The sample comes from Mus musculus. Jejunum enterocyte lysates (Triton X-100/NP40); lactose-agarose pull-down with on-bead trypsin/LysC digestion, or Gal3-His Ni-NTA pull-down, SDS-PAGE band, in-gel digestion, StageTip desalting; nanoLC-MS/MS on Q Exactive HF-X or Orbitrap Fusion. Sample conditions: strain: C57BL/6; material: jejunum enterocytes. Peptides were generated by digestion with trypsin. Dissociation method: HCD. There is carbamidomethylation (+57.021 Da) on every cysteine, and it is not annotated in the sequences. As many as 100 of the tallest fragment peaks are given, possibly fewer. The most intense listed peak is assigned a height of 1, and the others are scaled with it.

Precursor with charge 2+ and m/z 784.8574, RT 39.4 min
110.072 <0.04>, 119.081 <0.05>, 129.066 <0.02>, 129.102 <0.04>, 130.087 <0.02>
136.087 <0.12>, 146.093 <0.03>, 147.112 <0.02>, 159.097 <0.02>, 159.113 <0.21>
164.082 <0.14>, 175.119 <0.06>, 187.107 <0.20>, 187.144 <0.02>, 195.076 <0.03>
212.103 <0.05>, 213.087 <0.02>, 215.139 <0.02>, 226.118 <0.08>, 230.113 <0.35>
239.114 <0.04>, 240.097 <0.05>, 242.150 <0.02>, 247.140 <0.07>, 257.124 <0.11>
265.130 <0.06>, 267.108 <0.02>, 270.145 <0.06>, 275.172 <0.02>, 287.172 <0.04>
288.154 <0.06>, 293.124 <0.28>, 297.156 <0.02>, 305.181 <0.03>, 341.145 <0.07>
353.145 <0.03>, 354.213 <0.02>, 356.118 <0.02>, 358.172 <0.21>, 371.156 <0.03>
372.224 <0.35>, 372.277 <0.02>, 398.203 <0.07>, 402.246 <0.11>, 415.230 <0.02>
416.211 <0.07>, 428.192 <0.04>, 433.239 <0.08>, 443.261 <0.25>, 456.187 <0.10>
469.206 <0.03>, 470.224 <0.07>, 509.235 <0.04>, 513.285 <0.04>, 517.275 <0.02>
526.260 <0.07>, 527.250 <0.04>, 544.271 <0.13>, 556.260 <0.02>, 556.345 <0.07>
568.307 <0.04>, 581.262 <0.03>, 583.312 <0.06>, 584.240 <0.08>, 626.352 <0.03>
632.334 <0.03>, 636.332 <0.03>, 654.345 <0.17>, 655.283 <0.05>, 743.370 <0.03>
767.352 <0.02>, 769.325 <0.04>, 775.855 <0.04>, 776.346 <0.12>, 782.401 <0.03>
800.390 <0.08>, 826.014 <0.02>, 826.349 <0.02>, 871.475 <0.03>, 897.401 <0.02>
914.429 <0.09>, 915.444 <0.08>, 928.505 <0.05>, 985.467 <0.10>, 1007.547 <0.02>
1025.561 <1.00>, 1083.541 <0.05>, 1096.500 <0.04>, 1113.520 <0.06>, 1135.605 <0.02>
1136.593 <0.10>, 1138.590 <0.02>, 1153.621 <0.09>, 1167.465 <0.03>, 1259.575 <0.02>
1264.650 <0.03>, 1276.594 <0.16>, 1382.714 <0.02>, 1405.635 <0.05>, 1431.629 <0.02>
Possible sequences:
#1 [+26.0157]-HEYQANGPEDLNR (prob. 80%)
Identified fragments: 293.124 [b_2], 1276.594 [y_11], 164.082 [b_1], 776.346 [parent-17^2], 136.087 [a_1], 402.246 [y_3], 456.187 [b_3], 985.467 [y_9], 914.429 [y_8], 584.240 [b_4], 800.390 [y_7], 175.119 [y_1], 265.130 [a_2], 1113.520 [y_10], 1405.635 [y_12], 655.283 [b_5], 110.072 [immonium H], 769.325 [b_6], 775.855 [parent-18^2], 1096.500 [y_10-17], 428.192 [a_3], 1167.465 [b_10], 743.370 [y_6], 897.401 [y_8-17], 1259.575 [y_11-17], 826.349 [b_7], 517.275 [y_4]